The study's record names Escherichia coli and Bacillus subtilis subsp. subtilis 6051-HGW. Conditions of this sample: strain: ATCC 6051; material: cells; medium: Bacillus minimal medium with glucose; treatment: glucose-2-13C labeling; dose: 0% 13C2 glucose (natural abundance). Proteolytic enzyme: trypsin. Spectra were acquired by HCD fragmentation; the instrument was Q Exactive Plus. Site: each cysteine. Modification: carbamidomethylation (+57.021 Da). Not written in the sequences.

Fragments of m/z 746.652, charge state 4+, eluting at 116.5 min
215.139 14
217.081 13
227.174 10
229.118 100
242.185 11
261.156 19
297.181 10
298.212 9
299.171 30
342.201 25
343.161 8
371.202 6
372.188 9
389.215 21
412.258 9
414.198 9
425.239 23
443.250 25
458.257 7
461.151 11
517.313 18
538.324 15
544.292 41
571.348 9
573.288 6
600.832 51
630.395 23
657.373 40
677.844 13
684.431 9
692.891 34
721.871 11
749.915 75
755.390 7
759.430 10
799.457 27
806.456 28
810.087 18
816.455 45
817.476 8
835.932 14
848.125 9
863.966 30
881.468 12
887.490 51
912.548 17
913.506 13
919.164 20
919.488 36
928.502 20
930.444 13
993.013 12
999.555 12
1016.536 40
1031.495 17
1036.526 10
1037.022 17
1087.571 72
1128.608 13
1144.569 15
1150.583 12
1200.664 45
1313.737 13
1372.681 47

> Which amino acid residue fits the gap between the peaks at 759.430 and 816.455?
Observed 57.025, residue mass 57.021, matched to glycine (G).

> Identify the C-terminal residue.
That is lysine (K).

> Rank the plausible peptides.
DLLTLKDLSEEDINALLAEAGELKQNK
Reliability: 0.99

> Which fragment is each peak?
| m/z | ion |
|---|---|
| 215.139 | int. LT |
| 217.081 | int. SE |
| 227.174 | int. LL |
| 229.118 | b2 |
| 242.185 | int. LK |
| 261.156 | y2 |
| 298.212 | int. ALL |
| 299.171 | int. INA |
| 342.201 | b3 |
| 343.161 | int. DIN |
| 371.202 | y3-H2O |
| 372.188 | y3-NH3 |
| 389.215 | y3 |
| 412.258 | int. INAL |
| 414.198 | int. DINA |
| 425.239 | b4-H2O |
| 443.250 | b4 |
| 458.257 | int. TLKD |
| 461.151 | int. SEED |
| 517.313 | y4 |
| 538.324 | b5-H2O |
| 544.292 | y10++ |
| 600.832 | y11++ |
| 630.395 | y5 |
| 657.373 | y12++ |
| 677.844 | b12-H2O++ |
| 684.431 | b6 |
| 692.891 | y13++ |
| 749.915 | y14++ |
| 759.430 | y6 |
| 799.457 | b7 |
| 806.456 | y15++ |
| 810.087 | y22+++ |
| 816.455 | y7 |
| 835.932 | b15++ |
| 863.966 | y16++ |
| 881.468 | y24+++ |
| 887.490 | y8 |
| 912.548 | b8 |
| 919.164 | y25+++ |
| 919.488 | y17-H2O++ |
| 928.502 | y17++ |
| 993.013 | y18++ |
| 999.555 | b9 |
| 1016.536 | y9 |
| 1036.526 | y19++ |
| 1037.022 | y19++ 13C |
| 1087.571 | y10 |
| 1128.608 | b10 |
| 1150.583 | y21++ |
| 1200.664 | y11 |
| 1313.737 | y12 |
| 1372.681 | b12 |